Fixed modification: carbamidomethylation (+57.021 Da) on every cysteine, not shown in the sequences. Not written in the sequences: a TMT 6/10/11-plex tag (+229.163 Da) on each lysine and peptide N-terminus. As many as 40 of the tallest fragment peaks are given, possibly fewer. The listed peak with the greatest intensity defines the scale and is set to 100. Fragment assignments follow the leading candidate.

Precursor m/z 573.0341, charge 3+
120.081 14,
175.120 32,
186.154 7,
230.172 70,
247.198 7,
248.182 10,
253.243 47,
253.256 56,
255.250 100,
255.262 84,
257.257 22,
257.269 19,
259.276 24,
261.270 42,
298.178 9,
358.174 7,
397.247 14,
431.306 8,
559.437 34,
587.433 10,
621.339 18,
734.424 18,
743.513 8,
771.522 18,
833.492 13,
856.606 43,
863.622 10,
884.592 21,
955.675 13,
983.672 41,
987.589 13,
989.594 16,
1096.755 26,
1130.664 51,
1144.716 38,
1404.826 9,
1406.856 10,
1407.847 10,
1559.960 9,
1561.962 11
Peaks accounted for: 175.120 = y1+; 621.339 = y5+; 734.424 = y6+; 833.492 = y7+; 1130.664 = y10+; 587.433 = b1+; 771.522 = b3+; 983.672 = b5+; 1096.755 = b6+; 358.174 = y3-NH3+; 559.437 = a1+; 955.675 = a5+; 298.178 = PSI internal; 397.247 = PSIV internal; 120.081 = imm(F); 230.172 = whole tag
Shortlist:
1) KPSIVIFVAER (prob. 0.99)
Modifications: only the fixed ones; Chemical formula: C75[13C]8H139N17[15N]2O19; Explained intensity: 38%; Backbone bonds with an ion: 6 of 10; Protein match: Protein disulfide-isomerase (MGAL_10B042352, A0A8B6BL85); Order taken from the database: P2-S3, F7-E10

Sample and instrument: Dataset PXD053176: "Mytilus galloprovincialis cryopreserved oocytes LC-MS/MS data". Taxon: Mytilus galloprovincialis. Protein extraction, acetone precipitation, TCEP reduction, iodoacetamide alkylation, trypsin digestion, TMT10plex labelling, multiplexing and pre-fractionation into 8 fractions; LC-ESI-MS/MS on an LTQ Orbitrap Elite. The sample: material: oocytes; multiplexed conditions: seawater control, DMSO 1.5 M, ethylene glycol 1.5 M, each cryoprotectant with flash freezing or monitored slow freezing; fraction: 8. For digestion, trypsin was used. For these measurements the instrument was LTQ Orbitrap Elite.